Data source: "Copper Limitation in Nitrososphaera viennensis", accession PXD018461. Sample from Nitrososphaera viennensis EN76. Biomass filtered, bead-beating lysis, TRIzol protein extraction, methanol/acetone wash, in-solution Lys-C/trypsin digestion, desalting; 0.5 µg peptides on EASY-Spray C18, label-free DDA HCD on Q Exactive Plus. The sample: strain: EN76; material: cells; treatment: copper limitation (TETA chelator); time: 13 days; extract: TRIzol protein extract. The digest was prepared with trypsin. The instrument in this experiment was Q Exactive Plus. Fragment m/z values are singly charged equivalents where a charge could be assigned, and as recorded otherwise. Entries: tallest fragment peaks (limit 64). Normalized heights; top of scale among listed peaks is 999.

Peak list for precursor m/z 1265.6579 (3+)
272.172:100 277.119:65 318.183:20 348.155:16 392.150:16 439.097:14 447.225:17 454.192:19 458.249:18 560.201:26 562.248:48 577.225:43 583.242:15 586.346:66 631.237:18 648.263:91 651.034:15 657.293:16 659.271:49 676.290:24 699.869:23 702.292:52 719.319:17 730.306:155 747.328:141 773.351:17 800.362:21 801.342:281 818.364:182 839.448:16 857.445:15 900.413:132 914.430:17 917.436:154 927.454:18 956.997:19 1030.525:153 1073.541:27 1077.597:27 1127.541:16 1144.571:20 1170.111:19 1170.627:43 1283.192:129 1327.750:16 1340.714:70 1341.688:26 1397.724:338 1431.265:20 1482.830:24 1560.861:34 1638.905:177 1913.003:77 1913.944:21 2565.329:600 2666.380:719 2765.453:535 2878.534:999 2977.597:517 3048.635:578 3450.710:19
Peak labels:
y2: 272.17
y3: 458.25
y4: 586.35
y9: 1073.54
y10: 1144.57
y12: 1340.71
y13: 1397.72
y15: 1638.91
y22(2+): 1170.11
y24: 2565.33
y24(2+): 1283.19
y25: 2666.38
y26: 2765.45
y27: 2878.53
y28: 2977.60
y29: 3048.64
b3: 318.18
b4: 447.23
b5: 562.25
b6: 676.29
b7: 747.33
b8: 818.36
b9: 917.44
b10: 1030.53
y7-H2O: 839.45
y10-NH3: 1127.54
y27-NH3(2+): 1431.27
b6-NH3: 659.27
b7-NH3: 730.31
b8-H2O: 800.36
b8-NH3: 801.34
b9-NH3: 900.41
int. FE: 277.12
int. AFE: 348.16
Best match: VAFEDNAAVLVTPEGEIKGTDIKGPVASEAAEKWPR
Estimated confidence: 0.99
Calculated mass: 3793.9527 Da
Precursor error: -0.2 ppm
Backbone bonds with an ion: 19 of 35
Source protein: Large ribosomal subunit protein uL14 (rpl14p, A0A060HD91)
Location: 102-137
Taxon: Nitrososphaera viennensis
Precursor neutral mass: 3793.952 Da